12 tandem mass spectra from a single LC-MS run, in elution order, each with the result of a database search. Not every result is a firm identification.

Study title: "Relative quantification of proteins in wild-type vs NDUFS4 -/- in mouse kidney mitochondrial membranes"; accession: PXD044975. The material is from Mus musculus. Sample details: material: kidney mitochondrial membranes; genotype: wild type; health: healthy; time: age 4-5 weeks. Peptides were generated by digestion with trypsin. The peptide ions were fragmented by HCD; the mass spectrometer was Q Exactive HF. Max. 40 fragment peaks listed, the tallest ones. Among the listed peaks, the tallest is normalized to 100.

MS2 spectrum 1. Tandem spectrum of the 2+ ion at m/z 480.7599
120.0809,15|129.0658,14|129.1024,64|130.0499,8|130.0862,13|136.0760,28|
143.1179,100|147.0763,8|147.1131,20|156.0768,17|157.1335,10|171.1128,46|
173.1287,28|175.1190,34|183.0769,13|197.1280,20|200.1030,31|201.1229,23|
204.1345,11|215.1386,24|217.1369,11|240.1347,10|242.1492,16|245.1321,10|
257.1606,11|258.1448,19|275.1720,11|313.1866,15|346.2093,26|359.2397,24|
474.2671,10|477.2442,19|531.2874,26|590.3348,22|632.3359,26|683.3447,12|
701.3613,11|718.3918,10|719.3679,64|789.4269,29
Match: GAISTGDIAR (99%)
Species: Mus musculus | Measured neutral mass: 959.505 Da | Specificity: one end was not made by the enzyme
Peak annotations: 175.1190: y1 +R | 359.2397: y3 +IA | 474.2671: y4 +D | 531.2874: y5 +G | 632.3359: y6 +T | 719.3679: y7 +S | 129.0658: b2 +GA | 242.1492: b3 +I | 701.3613: y7-18

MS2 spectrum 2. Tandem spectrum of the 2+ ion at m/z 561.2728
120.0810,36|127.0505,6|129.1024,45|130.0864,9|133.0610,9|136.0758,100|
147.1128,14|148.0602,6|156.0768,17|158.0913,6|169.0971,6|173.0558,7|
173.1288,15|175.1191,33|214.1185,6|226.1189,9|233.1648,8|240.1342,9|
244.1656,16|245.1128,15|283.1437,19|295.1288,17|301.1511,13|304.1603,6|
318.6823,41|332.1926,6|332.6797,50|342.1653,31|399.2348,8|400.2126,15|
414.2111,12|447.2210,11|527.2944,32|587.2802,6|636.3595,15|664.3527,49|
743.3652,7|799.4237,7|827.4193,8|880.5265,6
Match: RIEQHYFE (95%)
Species: Mus musculus | Measured neutral mass: 1120.531 Da | Specificity: one end was not made by the enzyme
Peak annotations: 148.0602: y1 +E | 295.1288: y2 +F | 399.2348: b3 +RIE | 527.2944: b4 +Q | 664.3527: b5 +H | 332.6797: b5(2+) | 827.4193: b6 +Y | 414.2111: b6(2+) | 636.3595: a5 | 799.4237: a6 | 120.0810: F immonium | 136.0758: Y immonium

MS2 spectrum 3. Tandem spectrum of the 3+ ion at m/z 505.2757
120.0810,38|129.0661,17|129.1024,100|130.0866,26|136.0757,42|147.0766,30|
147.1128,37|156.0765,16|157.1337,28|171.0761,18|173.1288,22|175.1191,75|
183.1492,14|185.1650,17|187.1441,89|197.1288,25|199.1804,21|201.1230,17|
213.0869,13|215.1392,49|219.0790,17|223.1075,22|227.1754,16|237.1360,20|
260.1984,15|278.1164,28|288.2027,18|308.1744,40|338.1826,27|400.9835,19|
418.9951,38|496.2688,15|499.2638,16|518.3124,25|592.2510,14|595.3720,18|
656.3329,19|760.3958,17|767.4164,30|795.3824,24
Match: AIRDEAIEHFRR picked at isotope +1 (50%)
Measured neutral mass: 1512.805 Da (M+1 peak)
Peak annotations: 175.1191: y1 +R | 308.1744: y4(2+) +HFR | 656.3329: b6 | 157.1337: a2 | 499.2638: prec-17(3+) | 120.0810: F immonium

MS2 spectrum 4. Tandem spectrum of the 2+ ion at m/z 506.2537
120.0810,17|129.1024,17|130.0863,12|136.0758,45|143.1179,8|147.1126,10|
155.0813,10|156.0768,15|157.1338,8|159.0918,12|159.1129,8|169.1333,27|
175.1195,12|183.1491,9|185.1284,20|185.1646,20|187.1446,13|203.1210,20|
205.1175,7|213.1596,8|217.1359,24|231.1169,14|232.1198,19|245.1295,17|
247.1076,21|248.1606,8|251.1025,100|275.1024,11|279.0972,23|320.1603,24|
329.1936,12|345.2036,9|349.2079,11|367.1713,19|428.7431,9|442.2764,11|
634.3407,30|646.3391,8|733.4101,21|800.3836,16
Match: DYVGLDTTK (99%)
Species: Mus musculus | Measured neutral mass: 1010.493 Da | Specificity: one end was not made by the enzyme
Peak annotations: 147.1126: y1 +K | 248.1606: y2 +T | 349.2079: y3 +T | 634.3407: y6 +GLD | 733.4101: y7 +V | 279.0972: b2 +DY | 129.1024: y1-18 | 130.0863: y1-17 | 251.1025: a2 | 320.1603: int(YVG) | 136.0758: Y immonium

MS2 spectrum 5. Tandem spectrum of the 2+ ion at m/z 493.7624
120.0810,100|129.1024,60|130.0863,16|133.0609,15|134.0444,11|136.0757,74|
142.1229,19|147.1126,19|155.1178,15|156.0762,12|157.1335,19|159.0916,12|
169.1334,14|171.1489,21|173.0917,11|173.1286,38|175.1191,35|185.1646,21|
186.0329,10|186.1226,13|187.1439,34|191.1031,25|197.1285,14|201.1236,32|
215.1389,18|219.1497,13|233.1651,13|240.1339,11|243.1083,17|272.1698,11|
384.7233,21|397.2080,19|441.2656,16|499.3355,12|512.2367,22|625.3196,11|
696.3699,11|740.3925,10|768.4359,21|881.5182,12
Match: LTFLN(+0.98)SYK (99%)
Species: Mus musculus | Measured neutral mass: 985.510 Da
Peak annotations: 147.1126: y1 +K | 397.2080: y3 +SY | 512.2367: y4 +N(+0.98) | 625.3196: y5 +L | 215.1389: b2 +LT | 129.1024: y1-18 | 130.0863: y1-17 | 197.1285: b2-18 | 187.1439: a2 | 120.0810: F immonium | 136.0757: Y immonium

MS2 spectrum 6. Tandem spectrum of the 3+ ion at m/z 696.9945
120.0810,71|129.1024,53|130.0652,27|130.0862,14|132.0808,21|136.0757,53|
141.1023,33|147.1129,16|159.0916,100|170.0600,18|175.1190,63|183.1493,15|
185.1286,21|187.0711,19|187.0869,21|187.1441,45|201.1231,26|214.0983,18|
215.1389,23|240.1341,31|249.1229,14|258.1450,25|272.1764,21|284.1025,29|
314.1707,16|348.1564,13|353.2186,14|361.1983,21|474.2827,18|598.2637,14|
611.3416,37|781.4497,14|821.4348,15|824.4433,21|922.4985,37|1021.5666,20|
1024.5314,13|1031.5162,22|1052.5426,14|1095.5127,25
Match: WNTWYGEQDQAVHLWR (90%)
Measured neutral mass: 2087.962 Da | Specificity: one end was not made by the enzyme
Peak annotations: 175.1190: y1 +R | 361.1983: y2 +W | 474.2827: y3 +L | 611.3416: y4 +H | 781.4497: y6 +AV | 1024.5314: y8 +DQ | 284.1025: b2-17 | 136.0757: Y immonium | 159.0916: W immonium

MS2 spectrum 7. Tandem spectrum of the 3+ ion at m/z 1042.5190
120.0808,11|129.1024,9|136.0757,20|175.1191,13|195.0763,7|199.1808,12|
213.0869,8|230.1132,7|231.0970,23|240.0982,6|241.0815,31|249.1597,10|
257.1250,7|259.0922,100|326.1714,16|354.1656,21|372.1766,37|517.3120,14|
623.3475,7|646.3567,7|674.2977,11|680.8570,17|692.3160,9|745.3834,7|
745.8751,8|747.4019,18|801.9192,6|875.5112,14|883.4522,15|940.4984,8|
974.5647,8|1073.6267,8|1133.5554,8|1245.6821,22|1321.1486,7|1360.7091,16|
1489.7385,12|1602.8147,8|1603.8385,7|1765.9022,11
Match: EEIIGNGEQQFIYIEN(+0.98)GDVVKTEGATLR picked at isotope +2 (90%)
Species: Mus musculus | Measured neutral mass: 3124.535 Da (M+2 peak)
Peak annotations: 175.1191: y1 +R | 517.3120: y5 | 646.3567: y6 +E | 747.4019: y7 +T | 875.5112: y8 +K | 974.5647: y9 +V | 1073.6267: y10 +V | 1245.6821: y12 +GD | 623.3475: y12(2+) | 1360.7091: y13 +N(+0.98) | 680.8570: y13(2+) | 1489.7385: y14 +E | 745.3834: y14(2+) | 1602.8147: y15 +I | 801.9192: y15(2+) | 1765.9022: y16 +Y | 883.4522: y16(2+) | 259.0922: b2 +EE | 372.1766: b3 +I | 241.0815: b2-18 | 354.1656: b3-18 | 231.0970: a2 | 230.1132: int(GAT) | 257.1250: int(QQ) | 120.0808: F immonium | 136.0757: Y immonium

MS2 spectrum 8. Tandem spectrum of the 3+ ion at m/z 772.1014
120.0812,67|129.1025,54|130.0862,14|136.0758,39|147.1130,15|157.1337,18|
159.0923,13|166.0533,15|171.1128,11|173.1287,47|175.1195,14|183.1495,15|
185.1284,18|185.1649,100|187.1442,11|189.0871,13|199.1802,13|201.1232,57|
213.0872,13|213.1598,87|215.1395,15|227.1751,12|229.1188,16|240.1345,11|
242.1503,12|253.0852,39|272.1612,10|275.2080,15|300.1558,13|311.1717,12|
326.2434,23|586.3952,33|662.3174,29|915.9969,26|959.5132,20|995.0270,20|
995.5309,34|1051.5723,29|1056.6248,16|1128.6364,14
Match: VLLASPDLQEAVEEVLPTLKK + a sodium ion in place of a proton (+21.982 Da) (site open) (40%)
Measured neutral mass: 2313.282 Da
Peak annotations: 147.1130: y1 +K | 275.2080: y2 +K | 586.3952: y5 +PTL | 1056.6248: y9 | 915.9969: y16(2+) | 995.0270: y18(2+) +AS | 1051.5723: y19(2+) +L | 213.1598: b2 +VL | 326.2434: b3 +L | 959.5132: b9 | 129.1025: y1-18 | 130.0862: y1-17 | 185.1649: a2 | 272.1612: int(LAS) | 300.1558: int(EAV) | 995.5309: y18(2+) M+1

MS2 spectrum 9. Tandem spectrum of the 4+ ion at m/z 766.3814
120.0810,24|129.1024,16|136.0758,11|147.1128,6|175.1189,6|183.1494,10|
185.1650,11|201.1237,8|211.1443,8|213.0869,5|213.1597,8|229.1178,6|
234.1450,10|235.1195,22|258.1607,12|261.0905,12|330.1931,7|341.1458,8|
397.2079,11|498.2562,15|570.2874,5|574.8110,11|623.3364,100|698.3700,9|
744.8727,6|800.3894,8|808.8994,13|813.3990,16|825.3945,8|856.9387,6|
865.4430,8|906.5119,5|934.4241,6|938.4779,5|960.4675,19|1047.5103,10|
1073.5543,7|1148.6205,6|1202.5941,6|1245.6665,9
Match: HPLSSPADEIKTPDQIMELFDSITYSK (99%)
Species: Mus musculus | Measured neutral mass: 3061.496 Da | Specificity: one end was not made by the enzyme
Peak annotations: 147.1128: y1 +K | 234.1450: y2 +S | 397.2079: y3 +Y | 498.2562: y4 +T | 698.3700: y6 +SI | 813.3990: y7 +D | 960.4675: y8 +F | 1073.5543: y9 +L | 1202.5941: y10 +E | 235.1195: b2 +HP | 934.4241: b9 | 1047.5103: b10 +I | 744.8727: b14(2+) | 808.8994: b15(2+) +Q | 865.4430: b16(2+) +I | 129.1024: y1-18 | 330.1931: b3-18 | 800.3894: b15-17(2+) | 183.1494: int(PL-28) | 201.1237: int(LS) | 211.1443: int(PL) | 213.0869: int(PD) | 261.0905: int(ME) | 341.1458: int(PDQ) | 120.0810: F immonium | 136.0758: Y immonium

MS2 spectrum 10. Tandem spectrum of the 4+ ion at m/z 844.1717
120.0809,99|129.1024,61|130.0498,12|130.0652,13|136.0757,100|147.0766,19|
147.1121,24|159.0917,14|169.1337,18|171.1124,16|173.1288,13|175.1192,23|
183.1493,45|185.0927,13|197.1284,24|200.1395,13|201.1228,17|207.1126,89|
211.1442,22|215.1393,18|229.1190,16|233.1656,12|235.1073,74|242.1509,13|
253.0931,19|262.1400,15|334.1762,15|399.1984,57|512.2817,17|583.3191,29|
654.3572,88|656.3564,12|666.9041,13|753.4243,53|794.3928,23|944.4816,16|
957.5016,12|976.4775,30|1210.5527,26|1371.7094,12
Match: YAVEDFKEIDPIFGTM(+15.99)KDFENLVAAIHDK picked at isotope +2 (90%)
Species: Mus musculus | Measured neutral mass: 3372.658 Da (M+2 peak)
Peak annotations: 147.1121: y1 +K | 262.1400: y2 +D | 399.1984: y3 +H | 512.2817: y4 +I | 583.3191: y5 +A | 654.3572: y6 +A | 753.4243: y7 +V | 976.4775: y17(2+) | 235.1073: b2 +YA | 334.1762: b3 +V | 1210.5527: b10 | 129.1024: y1-18 | 944.4816: y17-64(2+) | 207.1126: a2 | 171.1124: int(AV) | 183.1493: int(PI-28) | 201.1228: int(VE-28) | 211.1442: int(PI) | 229.1190: int(VE) | 242.1509: int(VAA) | 253.0931: int(HD) | 120.0809: F immonium | 136.0757: Y immonium

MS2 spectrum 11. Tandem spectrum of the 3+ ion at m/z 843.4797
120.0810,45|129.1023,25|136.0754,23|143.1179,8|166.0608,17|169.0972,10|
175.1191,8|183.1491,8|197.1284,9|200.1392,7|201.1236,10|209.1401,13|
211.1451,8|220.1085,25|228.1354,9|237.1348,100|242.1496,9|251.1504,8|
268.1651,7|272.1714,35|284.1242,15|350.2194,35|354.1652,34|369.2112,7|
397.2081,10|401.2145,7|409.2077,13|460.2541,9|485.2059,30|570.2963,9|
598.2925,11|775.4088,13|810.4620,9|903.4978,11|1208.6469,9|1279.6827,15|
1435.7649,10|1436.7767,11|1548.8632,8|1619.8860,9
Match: VHIAGAFIVALGVAAAYKFGVAEPR picked at isotope +1 (99%)
Species: Mus musculus | Measured neutral mass: 2527.417 Da (M+1 peak)
Peak annotations: 175.1191: y1 +R | 272.1714: y2 +P | 401.2145: y3 +E | 775.4088: y7 | 903.4978: y8 +K | 1208.6469: y11 +AAY | 1279.6827: y12 +A | 1435.7649: y14 +GV | 1548.8632: y15 +L | 1619.8860: y16 +A | 237.1348: b2 +VH | 350.2194: b3 +I | 209.1401: a2 | 228.1354: int(GVA) | 242.1496: int(IAG) | 251.1504: int(HI) | 397.2081: int(VAEP) | 120.0810: F immonium | 136.0754: Y immonium | 1436.7767: y14 M+1

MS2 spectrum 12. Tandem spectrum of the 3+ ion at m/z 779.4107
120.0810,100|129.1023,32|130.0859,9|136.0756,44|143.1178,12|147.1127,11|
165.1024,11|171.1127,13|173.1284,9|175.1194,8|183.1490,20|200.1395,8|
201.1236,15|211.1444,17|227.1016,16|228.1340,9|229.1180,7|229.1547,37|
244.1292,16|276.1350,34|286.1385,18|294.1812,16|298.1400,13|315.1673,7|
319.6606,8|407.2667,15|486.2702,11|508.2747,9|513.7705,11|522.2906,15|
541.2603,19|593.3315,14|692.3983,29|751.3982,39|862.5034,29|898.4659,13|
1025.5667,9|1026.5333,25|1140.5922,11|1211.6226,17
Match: KDPEAPIFQVADYGIVADLFK (99%)
Species: Mus musculus | Measured neutral mass: 2335.210 Da | Specificity: one end was not made by the enzyme
Peak annotations: 147.1127: y1 +K | 294.1812: y2 +F | 407.2667: y3 +L | 522.2906: y4 +D | 593.3315: y5 +A | 692.3983: y6 +V | 862.5034: y8 +GI | 1025.5667: y9 +Y | 1140.5922: y10 +D | 1211.6226: y11 +A | 244.1292: b2 +KD | 541.2603: b5 +PEA | 319.6606: b6(2+) +P | 751.3982: b7 +I | 898.4659: b8 +F | 1026.5333: b9 +Q | 513.7705: b9(2+) | 129.1023: y1-18 | 130.0859: y1-17 | 227.1016: b2-17 | 143.1178: int(VA-28) | 171.1127: int(VA) | 183.1490: int(PI-28) | 200.1395: int(QV-28) | 201.1236: int(DL-28) | 211.1444: int(PI) | 228.1340: int(QV) | 229.1180: int(DL) | 276.1350: int(FQ) | 286.1385: int(VAD) | 298.1400: int(PEA) | 486.2702: int(PIFQ) | 508.2747: int(PEAPI) | 120.0810: F immonium | 136.0756: Y immonium